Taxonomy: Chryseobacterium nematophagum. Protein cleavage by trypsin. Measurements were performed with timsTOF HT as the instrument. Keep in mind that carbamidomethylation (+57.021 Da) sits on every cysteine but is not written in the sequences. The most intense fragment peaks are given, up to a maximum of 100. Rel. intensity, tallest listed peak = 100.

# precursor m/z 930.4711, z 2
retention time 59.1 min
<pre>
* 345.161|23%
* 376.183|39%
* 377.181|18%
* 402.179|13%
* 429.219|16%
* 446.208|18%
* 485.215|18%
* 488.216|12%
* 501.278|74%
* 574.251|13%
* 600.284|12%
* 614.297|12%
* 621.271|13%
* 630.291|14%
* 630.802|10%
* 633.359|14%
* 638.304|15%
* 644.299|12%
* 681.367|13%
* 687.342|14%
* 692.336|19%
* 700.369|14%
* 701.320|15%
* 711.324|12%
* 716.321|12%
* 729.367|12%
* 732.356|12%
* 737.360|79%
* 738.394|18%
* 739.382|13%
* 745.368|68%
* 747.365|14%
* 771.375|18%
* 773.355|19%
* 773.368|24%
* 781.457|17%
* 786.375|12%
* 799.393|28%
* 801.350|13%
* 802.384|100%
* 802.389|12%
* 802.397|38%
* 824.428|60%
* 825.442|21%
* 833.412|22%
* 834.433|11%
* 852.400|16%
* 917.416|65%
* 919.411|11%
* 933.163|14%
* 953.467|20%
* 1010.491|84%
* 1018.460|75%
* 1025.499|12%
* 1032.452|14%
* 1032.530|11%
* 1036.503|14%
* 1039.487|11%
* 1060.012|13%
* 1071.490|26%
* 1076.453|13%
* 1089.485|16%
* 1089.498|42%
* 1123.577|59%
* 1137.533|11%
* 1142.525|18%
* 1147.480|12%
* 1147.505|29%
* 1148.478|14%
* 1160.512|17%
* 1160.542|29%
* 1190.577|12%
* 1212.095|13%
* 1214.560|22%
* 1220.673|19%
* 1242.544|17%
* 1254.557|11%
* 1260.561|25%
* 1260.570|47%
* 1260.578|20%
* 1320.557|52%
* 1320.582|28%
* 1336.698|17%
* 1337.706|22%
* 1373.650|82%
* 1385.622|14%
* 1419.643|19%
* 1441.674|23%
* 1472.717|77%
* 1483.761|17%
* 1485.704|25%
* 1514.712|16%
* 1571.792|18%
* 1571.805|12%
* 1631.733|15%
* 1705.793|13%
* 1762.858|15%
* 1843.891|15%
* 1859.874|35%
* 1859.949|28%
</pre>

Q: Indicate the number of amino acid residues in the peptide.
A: 15 residues long.

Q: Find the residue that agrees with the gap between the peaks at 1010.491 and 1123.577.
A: For a gap of 113.086, the match is leucine or isoleucine (L/I), with residue mass 113.084.

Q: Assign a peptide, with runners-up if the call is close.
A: NYVFNVLGEPIYFER, probability 0.99

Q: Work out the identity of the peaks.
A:
- b3, 377.181
- y4, 614.297
- b5-NH3, 621.271
- b5, 638.304
- b6, 737.360
- y6, 824.428
- b7-NH3, 833.412
- y7, 953.467
- y8, 1010.491
- b9, 1036.503
- y9, 1123.577
- y11, 1336.698
- y11 13C, 1337.706
- y12, 1483.761
Looks chimeric with: NMVTGAAQMDGAILVCAATDGPM[Oxidation]PQTR (3+, m/z 931.43): b4 446.208, y4 501.278, y6 745.368, b8 773.355, y7 802.384, y8 917.416, y9 1018.460, b11 1076.453, y10 1089.498, b12 1147.480, b13 1260.570, y12 1320.557, b14 1373.650, b15 1472.717